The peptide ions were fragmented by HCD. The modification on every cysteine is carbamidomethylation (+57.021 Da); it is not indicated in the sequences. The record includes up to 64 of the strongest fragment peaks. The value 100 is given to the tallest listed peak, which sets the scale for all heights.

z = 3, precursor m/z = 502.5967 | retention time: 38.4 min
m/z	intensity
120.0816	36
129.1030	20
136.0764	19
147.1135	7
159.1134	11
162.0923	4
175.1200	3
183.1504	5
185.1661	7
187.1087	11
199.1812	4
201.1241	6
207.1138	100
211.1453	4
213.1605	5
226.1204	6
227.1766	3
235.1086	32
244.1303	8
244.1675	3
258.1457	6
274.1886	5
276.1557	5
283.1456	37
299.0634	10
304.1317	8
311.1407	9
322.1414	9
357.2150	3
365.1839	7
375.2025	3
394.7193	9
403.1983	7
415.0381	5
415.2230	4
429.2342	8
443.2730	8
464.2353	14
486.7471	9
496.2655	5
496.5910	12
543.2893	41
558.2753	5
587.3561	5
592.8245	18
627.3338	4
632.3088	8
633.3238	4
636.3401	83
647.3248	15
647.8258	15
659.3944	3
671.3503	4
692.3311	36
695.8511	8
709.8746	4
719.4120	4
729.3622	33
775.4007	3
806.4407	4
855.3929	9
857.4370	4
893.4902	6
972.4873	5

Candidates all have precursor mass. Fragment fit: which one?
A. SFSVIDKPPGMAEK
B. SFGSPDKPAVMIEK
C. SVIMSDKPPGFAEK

Choose A, SFSVIDKPPGMAEK.

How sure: 0.99
Peak identities: 120.0816 = Imm-F, 129.1030 = y1-H2O+, 147.1135 = y1+, 159.1134 = internal SV-CO, 185.1661 = internal VI-CO, 187.1087 = internal SV, 207.1138 = a2+, 213.1605 = internal VI, 235.1086 = b2+, 244.1303 = internal DK, 258.1457 = y2-H2O+, 276.1557 = y2+, 304.1317 = b3-H2O+, 322.1414 = b3+, 357.2150 = internal IDK, 365.1839 = y7++, 403.1983 = b4-H2O+, 415.2230 = internal SVID, 429.2342 = y8++, 486.7471 = y9++, 496.5910 = prec-H2O+++, 543.2893 = y10++, 592.8245 = y11++, 627.3338 = y12-H2O++, 632.3088 = y6+, 636.3401 = y12++, 709.8746 = y13++, 729.3622 = y7+, 857.4370 = b8-NH3+, 972.4873 = y9+